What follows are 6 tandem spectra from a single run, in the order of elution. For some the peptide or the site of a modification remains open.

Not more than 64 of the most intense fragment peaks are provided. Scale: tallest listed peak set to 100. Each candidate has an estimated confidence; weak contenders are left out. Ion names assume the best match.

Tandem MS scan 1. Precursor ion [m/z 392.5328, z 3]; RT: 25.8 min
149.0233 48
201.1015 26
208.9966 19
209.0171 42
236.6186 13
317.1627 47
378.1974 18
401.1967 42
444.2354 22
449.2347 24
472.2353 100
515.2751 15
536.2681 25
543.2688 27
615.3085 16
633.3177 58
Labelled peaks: 201.1015 b3^2; 236.6186 b4^2; 317.1627 y7^2; 378.1974 y4; 401.1967 b3; 444.2354 a4; 449.2347 y5; 472.2353 b4; 515.2751 a5; 536.2681 y6; 543.2688 b5; 615.3085 y7-H2O; 633.3177 y7
What it could be: {"RPM(ox)AAPSAGSSK": "99%"}
Matched intensity: 80%
Measured neutral mass: 1174.577 Da

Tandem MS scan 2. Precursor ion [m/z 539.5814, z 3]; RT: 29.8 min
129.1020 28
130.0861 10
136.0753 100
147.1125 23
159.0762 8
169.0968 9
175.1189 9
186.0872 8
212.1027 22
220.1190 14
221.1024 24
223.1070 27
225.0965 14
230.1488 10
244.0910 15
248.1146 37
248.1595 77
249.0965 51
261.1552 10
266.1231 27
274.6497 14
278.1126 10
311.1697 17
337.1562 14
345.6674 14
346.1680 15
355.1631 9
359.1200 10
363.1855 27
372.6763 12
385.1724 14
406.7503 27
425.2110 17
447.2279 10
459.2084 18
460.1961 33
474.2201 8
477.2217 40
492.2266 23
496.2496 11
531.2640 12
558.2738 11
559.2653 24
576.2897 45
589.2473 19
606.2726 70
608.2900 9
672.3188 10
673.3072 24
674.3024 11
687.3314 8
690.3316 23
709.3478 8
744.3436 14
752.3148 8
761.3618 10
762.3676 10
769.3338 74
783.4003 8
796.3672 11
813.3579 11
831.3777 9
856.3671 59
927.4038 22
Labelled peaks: 129.1020 y1-H2O; 130.0861 y1-NH3; 136.0753 Y immonium; 147.1125 y1; 159.0762 int AS; 186.0872 int NA; 212.1027 int PN; 230.1488 y2-H2O; 244.0910 int NE; 248.1146 b2-H2O; 248.1595 y2; 249.0965 b2-NH3; 266.1231 b2; 278.1126 int YN; 311.1697 int PNV; 337.1562 b6-NH3^2; 345.6674 b6^2; 359.1200 int NED; 363.1855 y3; 372.6763 b7-NH3^2; 385.1724 y6^2; 425.2110 int PNVN; 459.2084 b4-H2O; 460.1961 b4-NH3; 474.2201 y4-H2O; 477.2217 b4; 492.2266 y4; 496.2496 int PNVNA; 558.2738 b5-H2O; 559.2653 b5-NH3; 576.2897 b5; 589.2473 y5-NH3; 606.2726 y5; 672.3188 b6-H2O; 673.3072 b6-NH3; 690.3316 b6; 744.3436 b7-NH3; 752.3148 y6-NH3; 761.3618 b7; 769.3338 y6; 831.3777 b8-NH3; 856.3671 y7; 927.4038 y8
What it could be: {"QHPNVNASYNEDTK": "99%"}
Matched intensity: 80%
Measured neutral mass: 1615.722 Da

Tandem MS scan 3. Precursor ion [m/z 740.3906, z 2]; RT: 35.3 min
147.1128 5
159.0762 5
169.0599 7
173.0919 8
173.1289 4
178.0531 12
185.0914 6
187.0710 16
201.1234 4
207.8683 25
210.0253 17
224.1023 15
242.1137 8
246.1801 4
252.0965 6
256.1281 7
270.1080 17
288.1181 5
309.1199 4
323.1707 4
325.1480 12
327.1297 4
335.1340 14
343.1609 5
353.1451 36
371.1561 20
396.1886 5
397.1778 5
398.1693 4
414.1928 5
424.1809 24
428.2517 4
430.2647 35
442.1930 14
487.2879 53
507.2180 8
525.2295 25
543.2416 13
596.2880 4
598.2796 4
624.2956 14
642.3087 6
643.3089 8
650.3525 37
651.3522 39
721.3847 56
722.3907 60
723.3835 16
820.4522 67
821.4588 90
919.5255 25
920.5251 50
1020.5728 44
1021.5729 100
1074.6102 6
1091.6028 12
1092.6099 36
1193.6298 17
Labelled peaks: 147.1128 y1; 159.0762 a2; 169.0599 b2-H2O; 187.0710 b2; 224.1023 int GPS-H2O; 242.1137 int GPS; 246.1801 y2; 270.1080 b3-H2O; 288.1181 b3; 371.1561 b4-H2O; 430.2647 y4; 442.1930 b5-H2O; 487.2879 y5; 543.2416 b6-H2O; 642.3087 b7-H2O; 650.3525 y6; 721.3847 y7; 820.4522 y8; 919.5255 y9; 1020.5728 y10; 1091.6028 y11
What it could be: {"EGTTATVVAYGPSVK": "99%"}
Matched intensity: 40%
Measured neutral mass: 1478.767 Da

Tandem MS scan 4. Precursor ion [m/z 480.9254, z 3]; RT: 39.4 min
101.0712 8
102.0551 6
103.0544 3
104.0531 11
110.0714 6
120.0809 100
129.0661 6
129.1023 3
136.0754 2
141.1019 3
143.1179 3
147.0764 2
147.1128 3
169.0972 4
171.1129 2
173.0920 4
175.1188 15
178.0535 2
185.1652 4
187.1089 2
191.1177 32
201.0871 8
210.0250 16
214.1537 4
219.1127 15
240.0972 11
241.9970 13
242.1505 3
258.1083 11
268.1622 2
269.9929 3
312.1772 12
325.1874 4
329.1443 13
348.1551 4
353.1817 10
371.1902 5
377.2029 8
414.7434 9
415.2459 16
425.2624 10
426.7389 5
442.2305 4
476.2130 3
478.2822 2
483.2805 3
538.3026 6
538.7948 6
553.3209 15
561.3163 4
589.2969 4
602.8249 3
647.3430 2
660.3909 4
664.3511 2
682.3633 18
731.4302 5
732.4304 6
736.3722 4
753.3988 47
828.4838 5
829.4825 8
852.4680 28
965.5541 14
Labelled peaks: 101.0712 Q immonium; 102.0551 E immonium; 110.0714 H immonium; 120.0809 F immonium; 143.1179 int VA-CO; 171.1129 int VA; 173.0920 int AE-CO; 175.1188 y1; 191.1177 a2; 201.0871 int AE; 214.1537 int QL-CO; 219.1127 b2; 240.0972 int EQ-H2O; 242.1505 int QL; 258.1083 int EQ; 312.1772 y2; 329.1443 int AEQ; 348.1551 b3; 353.1817 int EQL-H2O; 371.1902 int EQL; 377.2029 y6^2; 425.2624 y3; 426.7389 y7^2; 442.2305 int AEQL; 476.2130 b4; 483.2805 y8^2; 538.3026 y9-H2O^2; 538.7948 y9-NH3^2; 553.3209 y4; 589.2969 b5; 602.8249 y10-H2O^2; 647.3430 y11^2; 664.3511 y5-H2O; 682.3633 y5; 736.3722 y6-NH3; 753.3988 y6; 852.4680 y7; 965.5541 y8
What it could be: {"FAEQLVAEQLHR": "99%"}
Matched intensity: 76%
Measured neutral mass: 1439.754 Da

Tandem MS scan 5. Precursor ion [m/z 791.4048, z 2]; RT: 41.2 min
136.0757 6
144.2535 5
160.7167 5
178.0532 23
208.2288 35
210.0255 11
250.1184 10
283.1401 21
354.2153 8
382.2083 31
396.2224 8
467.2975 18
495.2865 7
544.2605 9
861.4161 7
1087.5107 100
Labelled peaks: 283.1401 int PGGA; 382.2083 int PGGAV; 396.2224 b5; 467.2975 a6; 495.2865 b6; 544.2605 y9^2; 861.4161 y7; 1087.5107 y9
What it could be: {"LPGGAVPEAWQETAR": "60%"}
Measured neutral mass: 1580.795 Da

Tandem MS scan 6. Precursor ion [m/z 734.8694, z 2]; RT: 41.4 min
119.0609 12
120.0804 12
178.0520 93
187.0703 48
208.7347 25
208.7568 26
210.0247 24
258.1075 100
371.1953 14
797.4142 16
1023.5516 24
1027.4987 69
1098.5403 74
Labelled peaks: 187.0703 b2; 258.1075 b3; 371.1953 b4; 797.4142 y7; 1027.4987 y9; 1098.5403 y10
What it could be: {"DAALATELTYGTSR": "90%"}
Matched intensity: 60%
Measured neutral mass: 1467.724 Da

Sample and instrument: Sample source (organism): Amycolatopsis mediterranei S699. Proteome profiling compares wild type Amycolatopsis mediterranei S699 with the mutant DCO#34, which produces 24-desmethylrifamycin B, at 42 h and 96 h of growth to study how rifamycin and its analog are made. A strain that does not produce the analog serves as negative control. Conditions of this sample: material: cells. Digestion: trypsin. Spectrometer: Q Exactive.